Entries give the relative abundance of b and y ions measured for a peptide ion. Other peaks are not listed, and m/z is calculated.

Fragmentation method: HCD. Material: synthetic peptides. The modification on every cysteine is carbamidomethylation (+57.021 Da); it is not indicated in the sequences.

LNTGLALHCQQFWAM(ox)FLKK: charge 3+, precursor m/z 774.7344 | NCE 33
147.113 31 y1
228.134 100 b2
275.208 34 y2
329.182 10 b3
386.203 9 b4
388.292 9 y3
535.360 21 y4
682.396 11 y5
753.433 36 y6
820.397 25 y12(2+)
820.904 38 b14(2+)
912.458 25 y14(2+)
939.512 28 y7
969.000 9 y15(2+)
997.511 40 y16(2+)
1048.034 43 y17(2+)
1086.580 9 y8
1342.698 10 y10
1502.728 8 y11

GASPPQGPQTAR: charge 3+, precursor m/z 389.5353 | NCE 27
129.066 74 b2
175.119 29 y1
216.098 28 b3
286.661 27 y5(2+)
347.204 28 y3
410.203 56 b5
427.728 39 y8(2+)
476.254 100 y9(2+)
572.315 28 y5
629.337 59 y6
854.448 45 y8

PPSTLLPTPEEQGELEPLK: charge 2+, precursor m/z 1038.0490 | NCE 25
147.113 4 y1
282.145 4 b3
357.250 40 y3
383.193 7 b4
486.292 6 y4
496.277 21 b5
599.376 6 y5
609.361 93 b6
706.413 1 b7
733.872 4 y13(2+)
785.440 4 y7
790.414 1 y14(2+)
807.461 13 b8
913.499 3 y8
940.996 1 y17(2+)
989.523 9 y18(2+)
1033.556 1 b10
1042.542 3 y9
1162.599 5 b11
1268.637 14 y11
1290.658 1 b12
1369.685 4 y12
1466.737 100 y13
1476.722 5 b14
1579.821 18 y14
1589.806 4 b15
1692.905 3 y15
1718.848 26 b16
1793.953 1 y16
1880.985 1 y17
1928.985 2 b18